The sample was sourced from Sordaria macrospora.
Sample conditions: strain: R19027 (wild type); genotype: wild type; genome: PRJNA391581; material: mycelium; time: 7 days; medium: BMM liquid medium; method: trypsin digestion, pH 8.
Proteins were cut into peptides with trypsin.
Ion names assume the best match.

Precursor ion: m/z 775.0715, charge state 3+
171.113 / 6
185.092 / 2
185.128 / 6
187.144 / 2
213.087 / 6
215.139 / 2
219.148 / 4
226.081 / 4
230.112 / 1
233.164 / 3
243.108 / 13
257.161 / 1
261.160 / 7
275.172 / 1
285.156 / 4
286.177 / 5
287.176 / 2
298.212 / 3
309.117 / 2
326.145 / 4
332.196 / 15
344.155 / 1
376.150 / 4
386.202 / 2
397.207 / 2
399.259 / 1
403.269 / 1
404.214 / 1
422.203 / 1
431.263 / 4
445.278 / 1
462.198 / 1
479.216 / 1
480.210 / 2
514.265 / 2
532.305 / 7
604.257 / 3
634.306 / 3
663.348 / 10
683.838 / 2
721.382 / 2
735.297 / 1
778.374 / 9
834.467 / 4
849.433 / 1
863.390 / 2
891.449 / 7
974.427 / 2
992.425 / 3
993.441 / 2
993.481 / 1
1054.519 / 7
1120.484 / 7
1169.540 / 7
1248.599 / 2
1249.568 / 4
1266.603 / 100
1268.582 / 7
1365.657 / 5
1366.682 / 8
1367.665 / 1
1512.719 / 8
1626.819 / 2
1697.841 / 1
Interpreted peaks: y2 +QK at 275.17 | y3 +E at 404.21 | y4 +K at 532.31 | y5 +M at 663.35 | y6 +D at 778.37 | y7 +L at 891.45 | y8 +Y at 1054.52 | y9 +D at 1169.54 | y10 +P at 1266.60 | y11 +V at 1365.66 | y12 +F at 1512.72 | b2 +GI at 171.11 | b3 +N at 285.16 | b5 +QT at 514.27 | y3-H2O at 386.20 | y10-H2O at 1248.60 | y10-NH3 at 1249.57 | a3 at 257.16 | internal-PD-CO at 185.09 | internal-LA at 185.13 | internal-TL-CO at 187.14 | internal-PD at 213.09 | internal-TL at 215.14 | internal-QT at 230.11 | internal-LF-CO at 233.16 | internal-NQ at 243.11 | internal-LF at 261.16 | internal-TLA at 286.18 | internal-LAL at 298.21 | internal-NQT-H2O at 326.15 | internal-ALF at 332.20 | internal-NQT at 344.16 | internal-PDY at 376.15 | internal-TLAL at 399.26 | internal-ALFV at 431.26 | internal-LALF at 445.28 | internal-PDYLD at 604.26 | internal-PDYLDM at 735.30
Shortlist:
1) GINQTLALFVPDYLDMKEQK, probability 99%
PTMs: none; Formula: C105H167N25O32S; Monoisotopic mass: 2322.1930 Da; Error: -0.1 ppm; Share of listed intensity explained: 79%; Cleavages seen: 14 of 19; Taxon: Sordaria macrospora; Neutral mass: 2322.193 Da; Order not shown by the fragments: G1-I2, Q4-T5, L6-L8, Q19-K20